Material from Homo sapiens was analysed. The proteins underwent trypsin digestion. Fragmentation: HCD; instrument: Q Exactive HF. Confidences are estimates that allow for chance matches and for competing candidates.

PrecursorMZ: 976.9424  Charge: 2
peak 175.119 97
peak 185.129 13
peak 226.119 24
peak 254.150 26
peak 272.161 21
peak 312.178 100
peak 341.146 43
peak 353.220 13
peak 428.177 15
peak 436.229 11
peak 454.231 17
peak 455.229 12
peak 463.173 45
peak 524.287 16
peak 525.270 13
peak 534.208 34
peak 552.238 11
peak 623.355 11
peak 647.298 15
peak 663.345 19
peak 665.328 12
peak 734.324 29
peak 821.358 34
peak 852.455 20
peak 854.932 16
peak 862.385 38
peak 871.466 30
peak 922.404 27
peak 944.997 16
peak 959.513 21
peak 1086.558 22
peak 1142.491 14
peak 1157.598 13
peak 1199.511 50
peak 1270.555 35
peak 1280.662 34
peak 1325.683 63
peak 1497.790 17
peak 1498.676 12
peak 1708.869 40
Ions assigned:
| m/z | ion |
|---|---|
| 175.12 | y1 +R |
| 312.18 | y2 +H |
| 463.17 | y3 +C(triox) |
| 534.21 | y4 +A |
| 647.30 | y5 +L |
| 734.32 | y6 +S |
| 821.36 | y7 +S |
| 922.40 | y8 +T |
| 1142.49 | y10 +GY |
| 1199.51 | y11 +G |
| 1270.56 | y12 +A |
| 1498.68 | y14 +DL |
| 862.39 | y16²⁺ +PQ |
| 455.23 | b5 |
| 552.24 | b6-H2O |
| 665.33 | b7-H2O |
| 185.13 | internal LA |
| 226.12 | internal PQ |
| 254.15 | internal SLA-H2O |
| 272.16 | internal SLA |
| 341.15 | internal PQD |
| 428.18 | internal SPQD |
| 454.23 | internal PQDL |
| 525.27 | internal PQDLA |
ID: AASPQDLAGGYTSSLAC(triox)HR, fairly high
Mods: trioxidation on C17; Mass error: +0.4 ppm; Share of listed intensity explained: 67%; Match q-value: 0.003; Source protein: CDK-activating kinase assembly factor MAT1 (MNAT1, P51948); Order not fixed by the main ion series: A1-S3, P4-Q5, D6-L7, G10-Y11